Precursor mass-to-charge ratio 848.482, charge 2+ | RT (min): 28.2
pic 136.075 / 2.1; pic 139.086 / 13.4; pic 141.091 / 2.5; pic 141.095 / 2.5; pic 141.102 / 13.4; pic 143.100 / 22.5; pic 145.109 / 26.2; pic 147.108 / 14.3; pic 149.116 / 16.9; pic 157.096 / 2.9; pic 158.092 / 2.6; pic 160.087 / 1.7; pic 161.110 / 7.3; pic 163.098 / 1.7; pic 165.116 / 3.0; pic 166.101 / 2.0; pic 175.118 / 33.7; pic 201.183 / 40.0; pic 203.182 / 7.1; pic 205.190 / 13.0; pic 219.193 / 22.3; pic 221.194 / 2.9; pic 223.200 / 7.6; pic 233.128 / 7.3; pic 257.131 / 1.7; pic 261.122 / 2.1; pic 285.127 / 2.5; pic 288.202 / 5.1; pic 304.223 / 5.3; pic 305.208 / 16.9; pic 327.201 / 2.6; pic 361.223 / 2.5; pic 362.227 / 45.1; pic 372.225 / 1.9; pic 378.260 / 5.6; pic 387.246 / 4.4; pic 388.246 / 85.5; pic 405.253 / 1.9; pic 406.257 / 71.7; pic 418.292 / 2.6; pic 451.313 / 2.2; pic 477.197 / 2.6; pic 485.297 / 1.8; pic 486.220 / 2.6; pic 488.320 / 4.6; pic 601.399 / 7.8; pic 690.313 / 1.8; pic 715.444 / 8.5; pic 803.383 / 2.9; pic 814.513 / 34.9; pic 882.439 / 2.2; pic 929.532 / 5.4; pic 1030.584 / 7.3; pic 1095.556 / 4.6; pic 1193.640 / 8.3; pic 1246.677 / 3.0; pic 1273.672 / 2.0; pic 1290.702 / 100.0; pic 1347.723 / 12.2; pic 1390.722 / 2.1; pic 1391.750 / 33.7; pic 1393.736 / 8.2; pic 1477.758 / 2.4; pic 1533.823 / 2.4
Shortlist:
#1 [+304.2054]-TPYTDVNLVTIR | 99%
Mods: an iTRAQ 8-plex tag on the N-terminus
Chemical formula: C69[13C]7H126N19[15N]O23
Calculated monoisotopic mass: 1694.9510 Da
Explained intensity: 45%
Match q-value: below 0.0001
Order not fixed by the main ion series: V9-T10
Marked peaks:
136.08	immonium Y
158.09	y1-NH3
175.12	y1
233.13	internal-PY-CO
261.12	internal-PY
288.20	y2
327.20	internal-VNL
372.23	y3-NH3
378.26	a1
406.26	b1
477.20	internal-PYTD
485.30	b2-H2O
488.32	y4
601.40	y5
715.44	y6
814.51	y7
882.44	b5
929.53	y8
1030.58	y9
1095.56	b7
1193.64	y10
1273.67	y11-NH3
1290.70	y11
1391.75	b10-NH3

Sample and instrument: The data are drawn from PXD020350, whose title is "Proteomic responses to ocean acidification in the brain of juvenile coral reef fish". The sample material stems from Acanthochromis polyacanthus. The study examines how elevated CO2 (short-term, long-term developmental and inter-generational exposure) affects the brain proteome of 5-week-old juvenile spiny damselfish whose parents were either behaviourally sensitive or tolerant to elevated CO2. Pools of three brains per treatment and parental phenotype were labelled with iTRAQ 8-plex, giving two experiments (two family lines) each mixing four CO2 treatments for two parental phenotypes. Conditions of this sample: material: whole brain; time: juvenile, 5 weeks old; extract: protein, tryptic peptides, SCX fractionated; mixed channels: control and elevated CO2 (short-term, long-term, inter-generational) for sensitive and tolerant parental phenotypes. Enzyme: trypsin. For these measurements the instrument was Q Exactive HF.